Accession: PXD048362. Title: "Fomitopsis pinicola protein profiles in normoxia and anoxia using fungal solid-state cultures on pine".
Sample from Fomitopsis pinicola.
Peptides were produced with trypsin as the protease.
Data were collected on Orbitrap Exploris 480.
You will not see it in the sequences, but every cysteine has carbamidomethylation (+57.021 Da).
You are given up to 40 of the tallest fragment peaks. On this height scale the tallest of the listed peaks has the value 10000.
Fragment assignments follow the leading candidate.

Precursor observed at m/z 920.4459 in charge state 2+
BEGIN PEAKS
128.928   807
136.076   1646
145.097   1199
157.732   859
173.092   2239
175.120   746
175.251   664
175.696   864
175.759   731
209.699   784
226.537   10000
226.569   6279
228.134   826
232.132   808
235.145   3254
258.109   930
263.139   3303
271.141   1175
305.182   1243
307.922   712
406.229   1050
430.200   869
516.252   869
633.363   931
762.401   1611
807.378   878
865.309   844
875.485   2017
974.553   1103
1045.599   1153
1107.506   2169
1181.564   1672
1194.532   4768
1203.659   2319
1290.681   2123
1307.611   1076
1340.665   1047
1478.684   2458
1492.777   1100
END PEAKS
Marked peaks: imm Y = 136.076; y1+ = 175.120; a2+ = 235.145; b2+ = 263.139; int(VGN) = 271.141; b5-NH3+ = 516.252; y7+ = 807.378; y9+ = 1107.506; y10+ = 1194.532; y11+ = 1307.611; y13+ = 1478.684
Candidates, best first:
1. VYVGNLSWNTTDDSLR (prob. 90%)
Modifications: none | Formula: C80H122N22O28 | Calculated monoisotopic mass: 1838.8799 Da | Precursor error: -1.4 ppm | Backbone bonds with an ion: 7 of 15 | Source protein: RRM domain-containing protein (FOMPIDRAFT_1022753, S8FWH4) | Location: 5-20 | Order taken from the database: V1-Y2, G4-N5, W8-N9, T10-L15